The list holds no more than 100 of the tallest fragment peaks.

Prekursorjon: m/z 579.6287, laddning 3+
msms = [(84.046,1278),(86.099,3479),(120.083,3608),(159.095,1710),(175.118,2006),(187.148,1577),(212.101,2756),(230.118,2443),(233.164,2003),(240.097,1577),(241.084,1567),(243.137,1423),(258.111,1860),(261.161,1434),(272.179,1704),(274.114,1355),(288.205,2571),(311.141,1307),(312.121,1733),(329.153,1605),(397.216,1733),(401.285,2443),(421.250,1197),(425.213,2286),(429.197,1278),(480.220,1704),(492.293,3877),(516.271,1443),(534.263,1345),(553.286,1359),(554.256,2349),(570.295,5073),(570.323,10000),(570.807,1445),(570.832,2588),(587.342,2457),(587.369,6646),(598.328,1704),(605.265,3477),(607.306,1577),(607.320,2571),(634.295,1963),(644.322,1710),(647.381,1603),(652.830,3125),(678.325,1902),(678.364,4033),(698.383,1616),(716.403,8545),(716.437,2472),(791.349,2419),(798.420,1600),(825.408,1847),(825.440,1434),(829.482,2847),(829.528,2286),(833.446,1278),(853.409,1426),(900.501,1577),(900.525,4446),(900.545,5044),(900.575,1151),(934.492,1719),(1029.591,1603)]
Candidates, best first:
#1 FLATPPNGNFADAVFR (99%)
Modifications: none
Monoisotopic mass: 1735.8682 Da
Share of listed intensity explained: 23%
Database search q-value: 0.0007
Protein match: DnaJ homolog subfamily C member 13 (DNAJC13, O75165)
Protein positions: 361-376
Organism: Homo sapiens
Measured neutral mass: 1735.864 Da
Fragment assignments:
678.364 → y6
492.293 → y4
120.083 → Imm-F
86.099 → Imm-L/I
652.830 → y12^2
607.320 → y5
175.118 → y1
233.164 → a2
258.111 → ADA internal
644.322 → y12-17^2
480.220 → PPNGN internal
798.420 → b8
261.161 → b2
825.440 → y7
421.250 → y3

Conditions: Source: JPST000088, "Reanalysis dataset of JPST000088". The sample was obtained from Homo sapiens. The proteins had been digested by trypsin. Which instrument? TripleTOF 5600.